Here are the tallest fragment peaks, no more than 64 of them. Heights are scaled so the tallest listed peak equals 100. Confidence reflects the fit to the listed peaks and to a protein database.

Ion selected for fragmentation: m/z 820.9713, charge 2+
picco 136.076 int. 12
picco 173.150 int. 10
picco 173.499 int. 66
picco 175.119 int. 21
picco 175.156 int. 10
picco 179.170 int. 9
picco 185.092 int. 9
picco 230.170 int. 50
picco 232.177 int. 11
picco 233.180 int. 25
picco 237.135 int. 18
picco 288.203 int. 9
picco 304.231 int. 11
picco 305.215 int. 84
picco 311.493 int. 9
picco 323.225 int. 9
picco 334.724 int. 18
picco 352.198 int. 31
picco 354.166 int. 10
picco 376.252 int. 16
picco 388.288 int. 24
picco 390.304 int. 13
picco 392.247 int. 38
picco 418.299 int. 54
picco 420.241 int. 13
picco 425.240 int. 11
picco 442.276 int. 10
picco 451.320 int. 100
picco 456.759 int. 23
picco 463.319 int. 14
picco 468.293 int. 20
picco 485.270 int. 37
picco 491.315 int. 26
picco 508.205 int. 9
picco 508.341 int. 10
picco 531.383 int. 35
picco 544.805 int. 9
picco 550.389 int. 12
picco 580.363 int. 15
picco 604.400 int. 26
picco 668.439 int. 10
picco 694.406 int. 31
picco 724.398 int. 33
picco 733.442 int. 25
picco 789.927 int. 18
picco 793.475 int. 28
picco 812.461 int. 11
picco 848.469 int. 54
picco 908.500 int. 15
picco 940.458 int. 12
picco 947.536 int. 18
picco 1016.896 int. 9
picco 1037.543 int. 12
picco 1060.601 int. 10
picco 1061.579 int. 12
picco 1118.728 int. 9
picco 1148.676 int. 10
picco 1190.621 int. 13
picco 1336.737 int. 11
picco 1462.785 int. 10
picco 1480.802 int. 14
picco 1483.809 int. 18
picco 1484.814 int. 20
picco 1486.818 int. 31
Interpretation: (tmtpro)-SVLEDVNEK(tmtpro) [almost certain]
Calculated monoisotopic mass: 1639.9278 Da
Bond coverage: 8 of 8
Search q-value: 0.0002
From protein: Chromodomain Y-like protein 2 (Cdyl2, F1LT42)
Position in protein: 514-522
Protein's organism: Rattus norvegicus
Observed mass: 1639.928 Da
Residues the ladder does not order: none
Annotation:
picco 136.076 int. 12 unknown
picco 173.150 int. 10 unknown
picco 173.499 int. 66 unknown
picco 175.119 int. 21 unknown
picco 175.156 int. 10 unknown
picco 179.170 int. 9 unknown
picco 185.092 int. 9 unknown
picco 230.170 int. 50 unknown
picco 232.177 int. 11 unknown
picco 233.180 int. 25 unknown
picco 237.135 int. 18 unknown
picco 288.203 int. 9 unknown
picco 304.231 int. 11 unknown
picco 305.215 int. 84 whole tag
picco 311.493 int. 9 unknown
picco 323.225 int. 9 unknown
picco 334.724 int. 18 unknown
picco 352.198 int. 31 unknown
picco 354.166 int. 10 unknown
picco 376.252 int. 16 unknown
picco 388.288 int. 24 unknown
picco 390.304 int. 13 unknown
picco 392.247 int. 38 b1
picco 418.299 int. 54 unknown
picco 420.241 int. 13 unknown
picco 425.240 int. 11 unknown
picco 442.276 int. 10 unknown
picco 451.320 int. 100 y1
picco 456.759 int. 23 unknown
picco 463.319 int. 14 a2
picco 468.293 int. 20 unknown
picco 485.270 int. 37 unknown
picco 491.315 int. 26 b2
picco 508.205 int. 9 unknown
picco 508.341 int. 10 unknown
picco 531.383 int. 35 unknown
picco 544.805 int. 9 unknown
picco 550.389 int. 12 unknown
picco 580.363 int. 15 y2
picco 604.400 int. 26 b3
picco 668.439 int. 10 unknown
picco 694.406 int. 31 y3
picco 724.398 int. 33 unknown
picco 733.442 int. 25 b4
picco 789.927 int. 18 unknown
picco 793.475 int. 28 y4
picco 812.461 int. 11 prec-17(2+)
picco 848.469 int. 54 b5
picco 908.500 int. 15 y5
picco 940.458 int. 12 unknown
picco 947.536 int. 18 b6
picco 1016.896 int. 9 unknown
picco 1037.543 int. 12 y6
picco 1060.601 int. 10 unknown
picco 1061.579 int. 12 b7
picco 1118.728 int. 9 unknown
picco 1148.676 int. 10 unknown
picco 1190.621 int. 13 b8
picco 1336.737 int. 11 unknown
picco 1462.785 int. 10 unknown
picco 1480.802 int. 14 unknown
picco 1483.809 int. 18 unknown
picco 1484.814 int. 20 unknown
picco 1486.818 int. 31 unknown

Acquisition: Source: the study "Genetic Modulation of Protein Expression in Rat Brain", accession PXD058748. Source organism: Rattus norvegicus. Conditions of this sample: material: whole brain. The digesting enzyme was trypsin. Fragmentation: HCD; instrument: Orbitrap Fusion.